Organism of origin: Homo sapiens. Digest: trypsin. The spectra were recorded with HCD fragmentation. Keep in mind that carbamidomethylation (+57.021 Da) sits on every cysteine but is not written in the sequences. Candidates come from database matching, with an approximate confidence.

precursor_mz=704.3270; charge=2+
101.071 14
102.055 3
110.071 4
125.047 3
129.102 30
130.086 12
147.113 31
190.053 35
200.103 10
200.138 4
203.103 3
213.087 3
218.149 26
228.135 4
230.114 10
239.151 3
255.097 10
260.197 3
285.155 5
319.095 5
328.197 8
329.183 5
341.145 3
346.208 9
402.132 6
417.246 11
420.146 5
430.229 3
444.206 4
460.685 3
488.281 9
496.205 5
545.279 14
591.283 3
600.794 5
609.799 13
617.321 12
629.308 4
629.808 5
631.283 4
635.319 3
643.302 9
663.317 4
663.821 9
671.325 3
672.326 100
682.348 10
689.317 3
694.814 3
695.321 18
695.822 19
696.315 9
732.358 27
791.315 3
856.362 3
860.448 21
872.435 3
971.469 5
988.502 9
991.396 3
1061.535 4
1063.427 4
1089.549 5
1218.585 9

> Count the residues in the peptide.
12 residues in total.

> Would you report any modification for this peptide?
Yes. To report: acetylation on the N-terminus and oxidation on M1.

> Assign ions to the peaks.
mz,ion
147.113,y1
218.149,y2
346.208,y3
417.246,y4
488.281,y5
617.321,y6
732.358,y7
860.448,y8
988.502,y9
1089.549,y10
545.279,y10 2+
1218.585,y11
609.799,y11 2+
190.053,b1
319.095,b2
420.146,b3
791.315,b6
460.685,b7 2+
991.396,b8
496.205,b8 2+
129.102,y1-H2O
130.086,y1-NH3
200.138,y2-H2O
328.197,y3-H2O
329.183,y3-NH3
971.469,y9-NH3
600.794,y11-H2O 2+
255.097,b2-CH4SO
402.132,b3-H2O
856.362,b7-CH4SO
672.326,parent-CH4SO 2+
695.321,parent-H2O 2+
200.103,internal AQ
230.114,internal TQ
444.206,internal KDEA
101.071,Imm-Q
102.055,Imm-E
695.822,parent-H2O 2+ 13C

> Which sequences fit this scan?
[Acetyl]-M[Oxidation]ETQKDEAAQAK (confidence 99%)

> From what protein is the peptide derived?
APC membrane recruitment protein 1 (AMER1, Q5JTC6), residues 1 to 12.

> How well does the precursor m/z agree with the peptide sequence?
theoretical_mz=704.3247; error=+3.3 ppm.

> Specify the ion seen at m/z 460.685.
That peak, m/z 460.685, is b7 2+: the first 7 residues (METQKDE), charge 2+.